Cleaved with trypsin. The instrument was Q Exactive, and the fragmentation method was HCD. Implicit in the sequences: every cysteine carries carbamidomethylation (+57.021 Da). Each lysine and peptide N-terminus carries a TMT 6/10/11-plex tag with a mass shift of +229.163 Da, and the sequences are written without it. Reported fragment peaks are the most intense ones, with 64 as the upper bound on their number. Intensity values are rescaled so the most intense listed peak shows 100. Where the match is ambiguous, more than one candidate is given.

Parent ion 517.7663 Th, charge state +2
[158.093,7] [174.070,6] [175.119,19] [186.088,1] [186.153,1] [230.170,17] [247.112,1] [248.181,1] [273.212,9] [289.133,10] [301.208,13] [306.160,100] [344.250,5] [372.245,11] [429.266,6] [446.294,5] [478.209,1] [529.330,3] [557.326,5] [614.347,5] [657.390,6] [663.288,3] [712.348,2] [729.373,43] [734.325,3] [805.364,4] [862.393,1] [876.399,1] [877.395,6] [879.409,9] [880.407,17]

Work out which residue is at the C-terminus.
Residue: arginine (R).

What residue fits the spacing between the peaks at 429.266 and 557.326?
The difference is 128.060, which corresponds to glutamine (Q), residue mass 128.059.

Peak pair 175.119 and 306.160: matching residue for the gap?
Spacing 131.041 -> methionine (M), residue mass 131.040.

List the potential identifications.
AAGQGDMR, 99%

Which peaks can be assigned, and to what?
y2 306.160
b6 729.373
y1 175.119
whole tag 230.170
b1 301.208
b2 372.245
y2-17 289.133
a1 273.212
y1-17 158.093
b3 429.266
b5 614.347
b4 557.326
a2 344.250
y7 734.325
a4 529.330
y6 663.288
b6-17 712.348
internal GQ 186.088
y4 478.209